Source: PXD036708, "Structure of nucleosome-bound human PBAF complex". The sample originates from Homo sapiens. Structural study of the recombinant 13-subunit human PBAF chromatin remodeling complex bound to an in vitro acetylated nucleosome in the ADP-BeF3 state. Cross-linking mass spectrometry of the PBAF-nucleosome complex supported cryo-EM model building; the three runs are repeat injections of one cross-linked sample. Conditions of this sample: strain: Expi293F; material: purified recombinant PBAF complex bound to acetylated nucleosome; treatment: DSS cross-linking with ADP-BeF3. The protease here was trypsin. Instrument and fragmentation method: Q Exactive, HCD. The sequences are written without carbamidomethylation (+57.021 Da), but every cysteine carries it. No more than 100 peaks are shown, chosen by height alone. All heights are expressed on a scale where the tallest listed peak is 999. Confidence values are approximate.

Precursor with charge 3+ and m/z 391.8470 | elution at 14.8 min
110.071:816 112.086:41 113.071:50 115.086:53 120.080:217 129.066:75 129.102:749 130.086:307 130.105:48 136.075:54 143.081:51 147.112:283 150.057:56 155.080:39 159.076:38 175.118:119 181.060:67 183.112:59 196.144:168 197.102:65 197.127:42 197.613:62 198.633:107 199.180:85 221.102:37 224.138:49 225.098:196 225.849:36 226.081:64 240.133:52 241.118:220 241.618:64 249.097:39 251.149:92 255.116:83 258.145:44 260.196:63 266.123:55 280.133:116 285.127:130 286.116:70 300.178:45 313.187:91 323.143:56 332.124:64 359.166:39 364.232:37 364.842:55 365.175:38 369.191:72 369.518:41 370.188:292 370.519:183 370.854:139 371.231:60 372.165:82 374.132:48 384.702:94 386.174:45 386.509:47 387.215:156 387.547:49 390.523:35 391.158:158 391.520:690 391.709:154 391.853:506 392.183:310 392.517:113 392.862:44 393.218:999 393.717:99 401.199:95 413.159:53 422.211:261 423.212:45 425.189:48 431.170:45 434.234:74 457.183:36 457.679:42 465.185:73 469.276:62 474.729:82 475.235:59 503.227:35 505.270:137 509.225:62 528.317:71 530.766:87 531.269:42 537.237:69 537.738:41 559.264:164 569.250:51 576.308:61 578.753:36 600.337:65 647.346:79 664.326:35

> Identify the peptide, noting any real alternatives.
(-17.03)-QNFHM(+15.99)EQLK
Confidence in the match: probable, 95%

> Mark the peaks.
H immonium	110.071
F immonium	120.080
y1-H2O	129.102
y1-NH3	130.086
y1-H2O iso1	130.105
y1	147.112
b2	226.081
y2	260.196
y3-NH3	371.231
p-NH3 3+	386.174
p-NH3 3+ iso1	386.509
y6 2+	401.199
b7 2+	457.679
y7 2+	474.729
y7 2+ iso1	475.235
y5-CH4SO	600.337
y5	664.326

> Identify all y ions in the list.
y1, y2, y5, y6 and y7.

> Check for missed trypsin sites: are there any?
None were missed.

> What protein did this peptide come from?
SWI/SNF complex subunit SMARCC1 (SMARCC1, Q92922), residues 940 to 948.